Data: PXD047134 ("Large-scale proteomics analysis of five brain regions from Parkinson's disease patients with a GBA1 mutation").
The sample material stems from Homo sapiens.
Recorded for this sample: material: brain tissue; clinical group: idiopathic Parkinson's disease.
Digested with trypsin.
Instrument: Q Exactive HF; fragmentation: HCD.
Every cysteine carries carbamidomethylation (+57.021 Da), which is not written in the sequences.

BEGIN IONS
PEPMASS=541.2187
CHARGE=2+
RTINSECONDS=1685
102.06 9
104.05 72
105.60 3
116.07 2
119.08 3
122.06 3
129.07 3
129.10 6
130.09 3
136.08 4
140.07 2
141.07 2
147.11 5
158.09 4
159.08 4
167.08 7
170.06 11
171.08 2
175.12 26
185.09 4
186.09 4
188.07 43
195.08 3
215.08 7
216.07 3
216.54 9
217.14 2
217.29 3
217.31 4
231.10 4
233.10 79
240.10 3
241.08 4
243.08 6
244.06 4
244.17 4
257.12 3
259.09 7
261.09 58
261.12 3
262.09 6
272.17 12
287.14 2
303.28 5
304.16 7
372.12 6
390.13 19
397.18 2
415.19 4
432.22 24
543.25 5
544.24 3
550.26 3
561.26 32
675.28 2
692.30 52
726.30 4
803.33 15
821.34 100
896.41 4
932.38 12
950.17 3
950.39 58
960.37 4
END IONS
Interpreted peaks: {"175.12": "y_1 +R", "304.16": "y_2 +E", "432.22": "y_3 +Q", "561.26": "y_4 +E", "692.30": "y_5 +M", "821.34": "y_6 +E", "950.39": "y_7 +E", "261.09": "b_2 +ME", "390.13": "b_3 +E", "158.09": "y_1-NH3", "287.14": "y_2-NH3", "415.19": "y_3-NH3", "543.25": "y_4-H2O", "544.24": "y_4-NH3", "675.28": "y_5-NH3", "803.33": "y_6-H2O", "932.38": "y_7-H2O", "243.08": "b_2-H2O", "372.12": "b_3-H2O", "233.10": "a_2", "231.10": "internal-EE-CO", "241.08": "internal-EE-H2O", "259.09": "internal-EE", "102.06": "imm E", "104.05": "imm M"}
Best candidate: MEEMEQER [99%]
Monoisotopic mass: 1080.4216 Da | Mass error: +1.2 ppm | Explained intensity: 75% | Cleavages seen: 7 of 7 | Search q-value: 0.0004 | Protein: Rabphilin-3A (RPH3A, Q9Y2J0)